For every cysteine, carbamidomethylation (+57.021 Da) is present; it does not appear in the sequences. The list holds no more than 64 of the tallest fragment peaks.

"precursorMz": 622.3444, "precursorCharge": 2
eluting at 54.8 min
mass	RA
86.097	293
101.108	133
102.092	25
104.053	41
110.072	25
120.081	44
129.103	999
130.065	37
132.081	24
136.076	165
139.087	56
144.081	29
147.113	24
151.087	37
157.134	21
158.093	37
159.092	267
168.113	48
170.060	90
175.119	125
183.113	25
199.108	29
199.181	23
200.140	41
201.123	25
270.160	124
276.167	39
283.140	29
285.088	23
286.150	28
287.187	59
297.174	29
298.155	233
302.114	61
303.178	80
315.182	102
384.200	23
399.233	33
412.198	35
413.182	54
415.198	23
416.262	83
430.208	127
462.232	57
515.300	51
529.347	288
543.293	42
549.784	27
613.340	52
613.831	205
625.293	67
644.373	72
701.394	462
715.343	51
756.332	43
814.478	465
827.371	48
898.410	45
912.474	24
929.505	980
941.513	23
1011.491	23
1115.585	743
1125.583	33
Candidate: KWDLGDILGAR [99%]
Error: +1.7 ppm; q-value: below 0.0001; Protein: Lysine--tRNA ligase (lysS, Q7N1C8); Species: Photorhabdus laumondii; Precursor neutral mass: 1242.674 Da; Residues the ladder does not order: G9-A10
Fragment matches: Imm-L/I at 86.097; a1 at 101.108; y1-17 at 158.093; Imm-W at 159.092; y1 at 175.119; y3-17 at 286.150; a2 at 287.187; b2-18 at 297.174; b2-17 at 298.155; internal-WD at 302.114; y3 at 303.178; b2 at 315.182; y4-17 at 399.233; b3-18 at 412.198; b3-17 at 413.182; internal-WDL at 415.198; y4 at 416.262; b3 at 430.208; a4 at 515.300; y5 at 529.347; b4 at 543.293; y10-17^2 at 549.784; precursor-18^2 at 613.340; precursor-17^2 at 613.831; y6 at 644.373; y7 at 701.394; b6 at 715.343; y8 at 814.478; y9-17 at 912.474; y9 at 929.505; b8 at 941.513; y10 at 1115.585

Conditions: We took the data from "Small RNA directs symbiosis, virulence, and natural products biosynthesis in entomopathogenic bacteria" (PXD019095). The sample analysed here came from Photorhabdus laumondii. Protease used: trypsin. Spectrometer: Q Exactive.